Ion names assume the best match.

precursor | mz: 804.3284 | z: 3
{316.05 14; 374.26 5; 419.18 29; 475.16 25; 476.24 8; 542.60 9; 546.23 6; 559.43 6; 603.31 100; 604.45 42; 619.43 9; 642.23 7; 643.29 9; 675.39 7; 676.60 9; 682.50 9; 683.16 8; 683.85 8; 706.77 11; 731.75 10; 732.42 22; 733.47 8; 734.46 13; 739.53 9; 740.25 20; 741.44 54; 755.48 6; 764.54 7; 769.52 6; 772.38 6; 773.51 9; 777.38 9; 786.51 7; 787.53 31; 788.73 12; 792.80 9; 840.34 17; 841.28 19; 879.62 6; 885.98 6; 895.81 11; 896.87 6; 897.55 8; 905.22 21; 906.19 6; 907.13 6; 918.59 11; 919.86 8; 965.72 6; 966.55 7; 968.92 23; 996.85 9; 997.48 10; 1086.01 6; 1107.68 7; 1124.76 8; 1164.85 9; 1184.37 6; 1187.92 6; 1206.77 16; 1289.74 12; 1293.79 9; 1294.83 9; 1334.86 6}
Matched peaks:
419.18	y3
603.31	y5
732.42	y6
683.85	y12++
741.44	y13++
968.92	y18++
475.16	b4
643.29	b6
840.34	b16++
905.22	b17++
996.85	b19++
895.81	b17-H2O++
476.24	b4 isotope
604.45	y5 isotope
733.47	y6 isotope
Interpretation: HSSYPAGTEDDEGM[Oxidation]GEEPSPFR 90%
Molecular formula: C100H143N27O41S
Share of listed intensity explained: 46%
Source protein: Bcl2-associated agonist of cell death (BAD, Q92934)
Location: 73-94
Measured neutral mass: 2409.963 Da
Order not shown by the fragments: H1-Y4, P5-A6, G7-E9, D11-E16, P18-S19, P20-R22

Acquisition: Species sampled: Homo sapiens. Conditions of this sample: material: cerebral cortex; time: prenatal. Digestion was done with trypsin. Note that the data were acquired on LTQ Orbitrap Velos with CID fragmentation. The fragment scans are low resolution (about ±0.5 m/z).